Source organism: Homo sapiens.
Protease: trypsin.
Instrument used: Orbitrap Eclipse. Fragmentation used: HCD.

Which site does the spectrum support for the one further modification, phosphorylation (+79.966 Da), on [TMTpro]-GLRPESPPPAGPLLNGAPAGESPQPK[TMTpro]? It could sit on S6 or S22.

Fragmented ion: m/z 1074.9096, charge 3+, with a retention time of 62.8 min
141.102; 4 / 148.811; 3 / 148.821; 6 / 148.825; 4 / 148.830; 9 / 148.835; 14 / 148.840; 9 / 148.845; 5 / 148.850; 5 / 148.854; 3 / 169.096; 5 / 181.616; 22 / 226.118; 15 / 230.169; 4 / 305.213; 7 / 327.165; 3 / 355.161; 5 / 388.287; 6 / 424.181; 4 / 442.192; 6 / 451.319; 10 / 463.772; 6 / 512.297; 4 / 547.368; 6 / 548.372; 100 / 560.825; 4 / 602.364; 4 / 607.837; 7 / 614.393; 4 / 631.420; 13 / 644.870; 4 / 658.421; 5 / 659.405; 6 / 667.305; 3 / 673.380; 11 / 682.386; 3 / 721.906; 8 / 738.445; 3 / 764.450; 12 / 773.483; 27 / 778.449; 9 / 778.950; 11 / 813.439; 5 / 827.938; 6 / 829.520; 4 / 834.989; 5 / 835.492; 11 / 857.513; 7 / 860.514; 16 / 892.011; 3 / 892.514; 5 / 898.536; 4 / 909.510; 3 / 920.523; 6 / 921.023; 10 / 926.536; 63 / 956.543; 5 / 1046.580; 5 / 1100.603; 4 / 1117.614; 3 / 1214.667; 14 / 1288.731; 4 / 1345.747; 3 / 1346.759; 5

Answer: S6 ([TMTpro]-GLRPES[Phospho]PPPAGPLLNGAPAGESPQPK[TMTpro]). For y9^2 at 607.837, y5 at 860.514 and y9 at 1214.667, S6 gives a match and placement on S22 gives none.

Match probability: 0.99
Annotation:
451.319: y1
548.372: y2
773.483: y4
860.514: y5
1046.580: y7
1117.614: y8
1214.667: y9
607.837: y9^2
631.420: b3
857.513: b5
658.421: y3-H2O
659.405: y3-NH3
614.393: b3-NH3
926.536: b6-H3PO4
463.772: b6-H3PO4^2
512.297: b7-H3PO4^2
560.825: b8-H3PO4^2
1288.731: b10-H3PO4
644.870: b10-H3PO4^2
1345.747: b11-H3PO4
673.380: b11-H3PO4^2
721.906: b12-H3PO4^2
778.449: b13-H3PO4^2
834.989: b14-H3PO4^2
892.011: b15-H3PO4^2
920.523: b16-H3PO4^2
829.520: a5
141.102: int(PA-CO)
169.096: int(PA)
226.118: int(PQ)
355.161: int(PAGE)
442.192: int(ESPQ)
305.213: tag ion
778.950: b13-H3PO4^2+i
892.514: b15-H3PO4^2+i
921.023: b16-H3PO4^2+i
1346.759: b11-H3PO4+i